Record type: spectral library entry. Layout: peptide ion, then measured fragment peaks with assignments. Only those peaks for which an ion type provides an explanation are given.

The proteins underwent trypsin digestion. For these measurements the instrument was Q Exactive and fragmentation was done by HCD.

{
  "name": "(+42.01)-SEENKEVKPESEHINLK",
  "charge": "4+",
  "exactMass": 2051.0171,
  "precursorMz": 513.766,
  "peaks": [[533.783, 999, "y9 2+"], [509.512, 337, "parent-NH3 4+"], [147.113, 317, "y1"], [509.763, 296, "parent-NH3 4+ M+1"], [642.003, 291, "y16 3+ M+1"], [509.262, 258, "parent-H2O 4+"], [356.191, 258, "y9 3+"], [241.083, 244, "b2-H2O"], [598.286, 222, "b15 3+"], [641.667, 221, "y16 3+"], [487.327, 187, "y4"], [624.386, 184, "y5"], [598.658, 184, "y15 3+"], [840.464, 183, "y7"], [759.323, 166, "b6"], [227.104, 155, "internal-PE"], [1066.559, 150, "y9"], [858.385, 142, "b7"], [374.242, 122, "y3"], [199.072, 111, "internal-ES-H2O"], [312.696, 111, "y5 2+"], [783.365, 103, "b13 2+"], [693.320, 103, "internal-PESEHI"], [741.317, 93, "b6-H2O"], [217.083, 89, "internal-ES"], [228.136, 88, "internal-IN"]]
}
Match confidence: fairly confident, 95%

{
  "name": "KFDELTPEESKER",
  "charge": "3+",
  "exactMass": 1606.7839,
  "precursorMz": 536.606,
  "peaks": [[874.431, 999, "y7"], [437.719, 849, "y7 2+"], [648.335, 392, "y5"], [633.327, 341, "b5"], [530.930, 257, "parent-NH3 3+"], [734.374, 254, "b6"], [740.355, 230, "y12 2+"], [777.379, 224, "y6"], [975.482, 209, "y8"], [175.120, 186, "y1"], [519.291, 179, "y4"], [716.362, 178, "b6-H2O"], [666.822, 167, "y11 2+"], [199.109, 137, "internal-TP"], [260.149, 134, "y4 2+"], [245.078, 132, "internal-DE"], [227.103, 130, "internal-PE"], [120.081, 122, "F immonium"], [520.245, 114, "b4"], [315.666, 111, "y5-H2O 2+"], [488.244, 84, "y8 2+"], [263.104, 83, "internal-FD"], [215.140, 80, "internal-LT"], [158.093, 70, "y1-NH3"], [392.148, 69, "internal-FDE"], [367.690, 68, "b6 2+"], [492.248, 65, "a4"], [391.199, 59, "b3"]]
}
Match confidence: confident, 99%